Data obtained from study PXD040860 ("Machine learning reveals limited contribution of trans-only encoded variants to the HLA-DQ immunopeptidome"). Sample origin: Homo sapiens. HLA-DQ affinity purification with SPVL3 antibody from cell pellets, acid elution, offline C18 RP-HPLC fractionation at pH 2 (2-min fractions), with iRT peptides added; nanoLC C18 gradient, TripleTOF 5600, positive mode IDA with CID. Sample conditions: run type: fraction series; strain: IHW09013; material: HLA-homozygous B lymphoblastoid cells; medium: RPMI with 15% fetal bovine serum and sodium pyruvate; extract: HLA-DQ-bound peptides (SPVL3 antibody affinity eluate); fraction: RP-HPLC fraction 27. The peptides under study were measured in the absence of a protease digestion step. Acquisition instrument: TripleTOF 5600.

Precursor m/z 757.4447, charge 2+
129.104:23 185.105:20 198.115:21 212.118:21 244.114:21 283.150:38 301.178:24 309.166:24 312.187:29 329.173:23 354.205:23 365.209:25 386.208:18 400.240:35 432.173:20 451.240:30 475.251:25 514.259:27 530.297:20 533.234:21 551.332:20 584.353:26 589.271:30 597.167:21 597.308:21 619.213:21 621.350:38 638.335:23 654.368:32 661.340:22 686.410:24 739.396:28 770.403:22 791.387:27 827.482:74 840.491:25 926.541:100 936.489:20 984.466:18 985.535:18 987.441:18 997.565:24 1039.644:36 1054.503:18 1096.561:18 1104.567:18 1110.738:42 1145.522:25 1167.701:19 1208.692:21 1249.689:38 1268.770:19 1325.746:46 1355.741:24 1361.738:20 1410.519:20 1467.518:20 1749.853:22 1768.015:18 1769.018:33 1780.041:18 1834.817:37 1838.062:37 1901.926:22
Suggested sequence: KSLAGWALVLAGTGIG
Estimated probability: 0.90
Modified residues: none | Theoretical neutral mass: 1512.8664 Da | Precursor error: +5.6 ppm | Matched intensity: 28% | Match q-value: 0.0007
Assigned peaks: 475.251 is y6, 400.240 is b4, 827.482 is b8, 926.541 is b9, 1039.644 is b10, 1167.701 is b12, 584.353 is b12++, 1268.770 is b13, 1325.746 is b14, 329.173 is y4-H2O, 386.208 is y5-H2O, 312.187 is b3-NH3, 654.368 is b14-H2O++